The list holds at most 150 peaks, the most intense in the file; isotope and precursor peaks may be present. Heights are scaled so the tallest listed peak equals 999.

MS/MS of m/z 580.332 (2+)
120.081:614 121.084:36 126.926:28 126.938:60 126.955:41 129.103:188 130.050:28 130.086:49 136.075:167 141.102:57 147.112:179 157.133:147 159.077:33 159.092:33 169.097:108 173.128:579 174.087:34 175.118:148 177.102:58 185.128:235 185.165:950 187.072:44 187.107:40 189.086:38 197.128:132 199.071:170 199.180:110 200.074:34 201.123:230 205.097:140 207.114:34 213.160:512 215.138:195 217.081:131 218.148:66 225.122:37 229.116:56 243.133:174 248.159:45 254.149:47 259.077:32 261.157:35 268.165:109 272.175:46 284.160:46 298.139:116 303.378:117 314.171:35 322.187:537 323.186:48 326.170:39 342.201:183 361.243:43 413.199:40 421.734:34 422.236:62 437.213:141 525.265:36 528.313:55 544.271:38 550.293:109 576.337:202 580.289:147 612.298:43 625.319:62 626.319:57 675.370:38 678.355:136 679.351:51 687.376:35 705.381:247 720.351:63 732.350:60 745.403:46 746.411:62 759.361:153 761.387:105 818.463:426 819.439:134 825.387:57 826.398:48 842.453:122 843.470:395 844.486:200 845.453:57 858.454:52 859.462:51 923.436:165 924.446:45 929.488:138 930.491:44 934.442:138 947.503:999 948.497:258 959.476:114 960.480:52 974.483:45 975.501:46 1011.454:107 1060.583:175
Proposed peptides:
#1 VLELESQLTK (0.99)
Chemical formula: C51H90N12O18
Calculated mass: 1158.6496 Da
Matched intensity: 33%
Cleavages seen: 8 of 9
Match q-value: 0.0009
Species: Stylophora pistillata
Precursor neutral mass: 1158.649 Da
Order not shown by the fragments: S6-Q7
Identified fragments:
- 129.103: y1-H2O
- 130.086: y1-NH3
- 147.112: y1
- 185.165: a2
- 213.160: b2
- 248.159: y2
- 342.201: b3
- 361.243: y3
- 576.337: y5
- 687.376: y6-H2O
- 705.381: y6
- 818.463: y7
- 929.488: y8-H2O
- 930.491: y8-H2O isotope
- 947.503: y8
- 1060.583: y9
Looks chimeric with: FGEM[Oxidation]QLDFR, 2+, precursor 579.77. Ions: y1 175.118, b2 205.097, y2 322.187, y3 437.213, y4 550.293, y5 678.355, y6 825.387, y8 1011.454

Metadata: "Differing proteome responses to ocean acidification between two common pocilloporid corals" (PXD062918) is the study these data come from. The biological material was derived from Stylophora pistillata. Conditions of this sample: material: whole body tissue; treatment: seawater pCO2 ~940 ppm; time: 62 days; medium: seawater at 28 C; method: Q Exactive HF, label-free. The protease here was trypsin. Ions fragmented via HCD.